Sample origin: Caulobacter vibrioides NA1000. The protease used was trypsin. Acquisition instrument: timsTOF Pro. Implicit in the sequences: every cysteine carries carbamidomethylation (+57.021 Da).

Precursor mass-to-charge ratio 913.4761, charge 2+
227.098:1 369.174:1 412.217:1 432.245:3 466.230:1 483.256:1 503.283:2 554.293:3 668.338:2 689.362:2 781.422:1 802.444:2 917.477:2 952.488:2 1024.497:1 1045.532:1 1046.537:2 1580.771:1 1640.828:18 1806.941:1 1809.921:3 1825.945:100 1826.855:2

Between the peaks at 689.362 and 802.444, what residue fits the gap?
Delta = 113.082; match: leucine or isoleucine (L/I) (residue mass 113.084).

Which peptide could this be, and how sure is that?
{"GKPEAANIQDLWAADVK": "99%"}

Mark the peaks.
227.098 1 unknown
369.174 1 int PEAA
412.217 1 b4
432.245 3 y4
466.230 1 b5-NH3
483.256 1 b5
503.283 2 y5
554.293 3 b6
668.338 2 b7
689.362 2 y6
781.422 1 b8
802.444 2 y7
917.477 2 y8
952.488 2 unknown
1024.497 1 b10
1045.532 1 y9
1046.537 2 unknown
1580.771 1 b15
1640.828 18 y15
1806.941 1 unknown
1809.921 3 unknown
1825.945 100 precursor
1826.855 2 unknown